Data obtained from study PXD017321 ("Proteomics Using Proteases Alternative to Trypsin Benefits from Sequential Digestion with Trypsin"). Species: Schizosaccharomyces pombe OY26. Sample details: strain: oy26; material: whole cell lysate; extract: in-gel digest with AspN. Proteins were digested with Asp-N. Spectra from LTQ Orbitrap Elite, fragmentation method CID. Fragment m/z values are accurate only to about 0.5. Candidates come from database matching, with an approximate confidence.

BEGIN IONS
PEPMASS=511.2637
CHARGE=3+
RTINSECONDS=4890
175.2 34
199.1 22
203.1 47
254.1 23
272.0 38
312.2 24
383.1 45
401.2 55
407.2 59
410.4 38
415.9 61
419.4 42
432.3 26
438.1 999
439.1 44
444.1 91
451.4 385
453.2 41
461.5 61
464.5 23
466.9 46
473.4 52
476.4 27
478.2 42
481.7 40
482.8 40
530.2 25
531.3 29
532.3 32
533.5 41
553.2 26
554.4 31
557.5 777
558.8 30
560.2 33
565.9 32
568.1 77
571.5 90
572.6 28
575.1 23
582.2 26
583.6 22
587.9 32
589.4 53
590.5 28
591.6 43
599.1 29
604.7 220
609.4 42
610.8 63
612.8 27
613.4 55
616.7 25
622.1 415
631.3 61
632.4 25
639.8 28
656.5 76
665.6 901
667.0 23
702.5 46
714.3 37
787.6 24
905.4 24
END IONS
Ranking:
1) DSSELVAQLKAAHY: confident, 99%
Modifications: none
Molecular formula: C67H106N18O23
Theoretical neutral mass: 1530.7678 Da
Error: +0.9 ppm
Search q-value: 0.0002
Source protein: Probable T-complex protein 1 subunit beta (cct2, Q10147)
Location: 453-466
Taxon: Schizosaccharomyces pombe
Order taken from the database: D1-S2, A7-L9, K10-Y14
Peak labels:
175.2 a2
203.1 b2
401.2 b4-H2O
444.1 y12(3+)
451.4 y8(2+)
532.3 b5
557.5 y10(2+)
571.5 y5-H2O or b11(2+)
589.4 y5
590.5 y5 13C
622.1 y11(2+)
631.3 b6
632.4 b6 13C
665.6 y12(2+)